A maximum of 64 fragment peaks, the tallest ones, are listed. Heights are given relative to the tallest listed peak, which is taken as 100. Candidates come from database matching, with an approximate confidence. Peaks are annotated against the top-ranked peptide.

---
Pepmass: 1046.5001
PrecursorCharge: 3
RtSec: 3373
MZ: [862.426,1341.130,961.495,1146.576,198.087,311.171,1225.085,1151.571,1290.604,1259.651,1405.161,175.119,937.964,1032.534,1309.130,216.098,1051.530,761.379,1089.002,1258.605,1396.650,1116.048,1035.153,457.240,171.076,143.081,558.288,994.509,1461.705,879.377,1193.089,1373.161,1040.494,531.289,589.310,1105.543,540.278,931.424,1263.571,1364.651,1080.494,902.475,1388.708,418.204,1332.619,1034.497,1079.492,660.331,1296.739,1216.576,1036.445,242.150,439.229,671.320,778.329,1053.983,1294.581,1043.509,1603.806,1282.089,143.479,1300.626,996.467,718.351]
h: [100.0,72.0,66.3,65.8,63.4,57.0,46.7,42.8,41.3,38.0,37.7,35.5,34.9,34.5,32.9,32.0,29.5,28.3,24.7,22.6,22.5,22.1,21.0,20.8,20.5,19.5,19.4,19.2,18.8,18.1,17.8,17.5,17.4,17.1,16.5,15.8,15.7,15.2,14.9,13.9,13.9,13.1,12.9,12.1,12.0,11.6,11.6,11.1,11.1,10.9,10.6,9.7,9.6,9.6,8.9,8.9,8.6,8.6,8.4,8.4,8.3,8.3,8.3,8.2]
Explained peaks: 175.119 = y1; 198.087 = b2-H2O; 216.098 = b2; 242.150 = internal LQ; 311.171 = b3-H2O; 418.204 = y3; 439.229 = b4-H2O; 457.240 = b4; 531.289 = y4; 540.278 = b5-H2O; 558.288 = b5; 660.331 = y5; 671.320 = b6-H2O; 761.379 = y6; 862.426 = y7; 937.964 = y16++; 961.495 = y8; 994.509 = y17++; 996.467 = b17++; 1032.534 = y9; 1036.445 = b9; 1040.494 = precursor-H2O+++; 1051.530 = y18++; 1080.494 = b19-NH3++; 1089.002 = b19++; 1116.048 = y19++; 1146.576 = y10; 1151.571 = y20++; 1193.089 = y21-CH4SO++; 1216.576 = y21-NH3++; 1225.085 = y21++; 1258.605 = y22-CH4SO++; 1259.651 = y11; 1263.571 = b11; 1282.089 = y22-NH3++; 1290.604 = y22++; 1309.130 = y23-CH4SO++; 1332.619 = y23-NH3++; 1341.130 = y23++; 1373.161 = y24-CH4SO++; 1388.708 = y12; 1396.650 = y24-NH3++; 1405.161 = y24++; 1461.705 = y25++; 1603.806 = y14
Top candidate: (+57.02)-GTLQTMM(+15.99)AENIRDNTELNAVTTELQDR (70%)
Neutral mass: 3136.478 Da

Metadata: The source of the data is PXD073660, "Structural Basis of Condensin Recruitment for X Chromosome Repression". Origin (species): Caenorhabditis elegans. Conditions of this sample: treatment: BS3 cross-linking; dose: 0.5 mM BS3; extract: in-gel trypsin digest of cross-linked bands. Digestion: trypsin. The data come from Orbitrap Ascend.